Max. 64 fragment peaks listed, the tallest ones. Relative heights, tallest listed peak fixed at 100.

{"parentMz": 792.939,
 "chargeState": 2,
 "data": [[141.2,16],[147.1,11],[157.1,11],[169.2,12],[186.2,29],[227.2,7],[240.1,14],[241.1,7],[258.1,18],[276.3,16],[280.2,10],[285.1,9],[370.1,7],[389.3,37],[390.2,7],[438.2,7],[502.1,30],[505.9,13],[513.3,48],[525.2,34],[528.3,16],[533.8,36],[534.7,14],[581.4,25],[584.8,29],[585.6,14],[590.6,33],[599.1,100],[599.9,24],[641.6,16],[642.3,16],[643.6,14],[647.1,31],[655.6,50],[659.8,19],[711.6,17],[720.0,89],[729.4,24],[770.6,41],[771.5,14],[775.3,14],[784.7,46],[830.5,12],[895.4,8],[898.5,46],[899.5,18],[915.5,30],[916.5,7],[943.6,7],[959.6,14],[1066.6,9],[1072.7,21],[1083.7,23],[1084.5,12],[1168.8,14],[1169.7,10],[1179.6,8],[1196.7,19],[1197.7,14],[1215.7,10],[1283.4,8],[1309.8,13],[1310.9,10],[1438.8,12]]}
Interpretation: RQIDEQQK(cam)LLEK
Conf.: 90%
Not ruled out: none
Chemical formula: C67H117N21O23
Calculated mass: 1583.8631 Da
Share of listed intensity explained: 51%
Organism: Homo sapiens
Measured neutral mass: 1583.863 Da
Order not fixed by the main ion series: R1-Q2, I3-D4
Labelled peaks: 147.1 (y1), 258.1 (y2-H2O), 276.3 (y2), 285.1 (b2), 370.1 (a3), 389.3 (y3), 390.2 (y3 13C), 513.3 (b4), 599.1 (b9^2), 642.3 (b5), 655.6 (b10^2), 720.0 (b11^2), 770.6 (b6), 771.5 (b6 13C), 898.5 (b7), 899.5 (b7 13C), 943.6 (y7), 1066.6 (b8-NH3), 1072.7 (y8), 1083.7 (b8), 1084.5 (b8 13C), 1168.8 (a9), 1179.6 (b9-NH3), 1196.7 (b9), 1197.7 (b9 13C), 1309.8 (b10), 1310.9 (b10 13C), 1438.8 (b11)

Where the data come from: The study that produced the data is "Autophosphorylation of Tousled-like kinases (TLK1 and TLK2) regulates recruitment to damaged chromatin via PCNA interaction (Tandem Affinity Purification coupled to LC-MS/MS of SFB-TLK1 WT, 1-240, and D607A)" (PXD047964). Source organism: Homo sapiens. The sample: strain: HEK293T; material: cells; treatment: tandem affinity purification with SFB-TLK1 bait; extract: streptavidin and S-protein affinity purified complexes. Protease: trypsin. Tandem mass spectra were obtained on Orbitrap Fusion Lumos. Expect fragment mass errors of up to 0.5 m/z.